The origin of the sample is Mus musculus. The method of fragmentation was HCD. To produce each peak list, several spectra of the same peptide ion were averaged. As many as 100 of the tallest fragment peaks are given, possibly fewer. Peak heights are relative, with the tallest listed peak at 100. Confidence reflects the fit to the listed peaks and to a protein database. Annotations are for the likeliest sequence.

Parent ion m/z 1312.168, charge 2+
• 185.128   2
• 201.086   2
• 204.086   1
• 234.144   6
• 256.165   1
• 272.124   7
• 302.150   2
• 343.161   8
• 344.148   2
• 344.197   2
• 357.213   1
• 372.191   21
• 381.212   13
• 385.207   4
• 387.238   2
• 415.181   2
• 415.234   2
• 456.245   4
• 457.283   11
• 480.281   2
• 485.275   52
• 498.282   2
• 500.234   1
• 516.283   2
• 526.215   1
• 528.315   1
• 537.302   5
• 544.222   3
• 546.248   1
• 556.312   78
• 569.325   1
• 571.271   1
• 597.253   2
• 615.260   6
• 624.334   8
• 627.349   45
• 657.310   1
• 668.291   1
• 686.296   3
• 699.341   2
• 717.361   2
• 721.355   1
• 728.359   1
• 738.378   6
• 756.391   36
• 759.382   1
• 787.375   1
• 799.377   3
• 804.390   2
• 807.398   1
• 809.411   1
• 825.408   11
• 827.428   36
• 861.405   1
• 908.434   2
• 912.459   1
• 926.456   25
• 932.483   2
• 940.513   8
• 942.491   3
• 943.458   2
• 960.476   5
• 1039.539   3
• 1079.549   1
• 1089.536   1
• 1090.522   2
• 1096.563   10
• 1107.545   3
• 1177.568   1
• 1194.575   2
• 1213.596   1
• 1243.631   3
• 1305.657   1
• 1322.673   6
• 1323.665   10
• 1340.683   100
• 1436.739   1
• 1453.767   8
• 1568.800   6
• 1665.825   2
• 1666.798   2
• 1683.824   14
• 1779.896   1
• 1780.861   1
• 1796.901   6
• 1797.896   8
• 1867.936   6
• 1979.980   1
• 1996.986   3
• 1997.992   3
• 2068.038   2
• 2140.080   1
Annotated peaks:
- y2 +SK, 234.144
- y3 +F, 381.212
- y4 +V, 480.281
- y5 +G, 537.302
- y6 +S, 624.334
- y7 +N, 738.378
- y8 +S, 825.408
- y9 +T, 926.456
- y10 +I, 1039.539
- y11 +G, 1096.563
- y12 +F, 1243.631
- y13 +P, 1340.683
- y14 +I, 1453.767
- y15 +D, 1568.800
- y16 +D, 1683.824
- y17 +I, 1796.901
- y18 +A, 1867.936
- y19 +E, 1996.986
- y20 +A, 2068.038
- b3 +Q(pyro)FL, 372.191
- b4 +L, 485.275
- b5 +A, 556.312
- b6 +A, 627.349
- b7 +E, 756.391
- b8 +A, 827.428
- b9 +I, 940.513
- y7-17, 721.355
- y8-18, 807.398
- y13-18, 1322.673
- y13-17, 1323.665
- y14-17, 1436.739
- y16-17, 1666.798
- b8-18, 809.411
- a3, 344.197
- a4, 457.283
- a5, 528.315
- int. LA, 185.128
- int. AE, 201.086
- int. LAA, 256.165
- int. AAE, 272.124
- int. PFG, 302.150
- int. AAEA, 343.161
- int. IDD, 344.148
- int. LAAE, 385.207
- int. AIDD, 415.181
- int. IPFG, 415.234
- int. PFGIT, 516.283
- y17 isotope, 1797.896
- y19 isotope, 1997.992
Rank 1: Q(pyro)FLLAAEAIDDIPFGITSNSGVFSK 0.99
Calculated monoisotopic mass: 2622.3217 Da; Explained intensity: 88%; Backbone bonds with an ion: 21 of 24; Protein's organism: Mus musculus